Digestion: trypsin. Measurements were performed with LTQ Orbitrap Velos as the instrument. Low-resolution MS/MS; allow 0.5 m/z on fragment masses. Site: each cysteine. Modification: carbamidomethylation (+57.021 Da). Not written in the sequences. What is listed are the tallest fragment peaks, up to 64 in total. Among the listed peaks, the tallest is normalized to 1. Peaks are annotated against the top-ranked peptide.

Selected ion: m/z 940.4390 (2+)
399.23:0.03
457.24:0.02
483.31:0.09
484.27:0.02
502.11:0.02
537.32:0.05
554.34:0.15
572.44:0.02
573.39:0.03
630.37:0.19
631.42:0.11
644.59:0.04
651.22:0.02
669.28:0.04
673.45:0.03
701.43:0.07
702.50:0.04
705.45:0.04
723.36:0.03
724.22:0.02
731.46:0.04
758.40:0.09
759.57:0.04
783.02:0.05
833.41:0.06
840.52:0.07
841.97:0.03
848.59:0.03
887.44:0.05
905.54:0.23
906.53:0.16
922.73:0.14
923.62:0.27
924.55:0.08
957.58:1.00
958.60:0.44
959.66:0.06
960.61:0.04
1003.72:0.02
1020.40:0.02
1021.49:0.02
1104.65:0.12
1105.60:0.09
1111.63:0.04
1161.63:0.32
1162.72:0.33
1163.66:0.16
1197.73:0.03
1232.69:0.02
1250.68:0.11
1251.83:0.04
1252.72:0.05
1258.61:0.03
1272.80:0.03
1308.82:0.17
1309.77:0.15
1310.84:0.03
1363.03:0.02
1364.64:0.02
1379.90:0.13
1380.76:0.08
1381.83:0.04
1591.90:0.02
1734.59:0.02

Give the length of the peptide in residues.
Length: 19 residues.

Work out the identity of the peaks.
630.37 is y6, 731.46 is y7, 957.58 is y9, 1104.65 is y10, 1161.63 is y11, 1308.82 is y12, 1379.90 is y13, 783.02 is y16^2, 840.52 is y17^2, 572.44 is b7, 923.62 is b10, 1250.68 is b13, 1591.90 is b16, 483.31 is b6-H2O, 554.34 is b7-H2O, 701.43 is b8-H2O, 758.40 is b9-H2O, 905.54 is b10-H2O, 1232.69 is b13-H2O, 631.42 is y6 13C, 702.50 is b8-H2O 13C, 759.57 is b9-H2O 13C, 906.53 is b10-H2O 13C, 924.55 is b10 13C, 958.60 is y9 13C, 1105.60 is y10 13C, 1251.83 is b13 13C, 1309.77 is y12 13C, 1380.76 is y13 13C

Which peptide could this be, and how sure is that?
{"SIDGGAAFGFPETPEDAAK": "99%"}

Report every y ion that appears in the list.
y6, y7, y9, y10, y11, y12, y13, y16 and y17.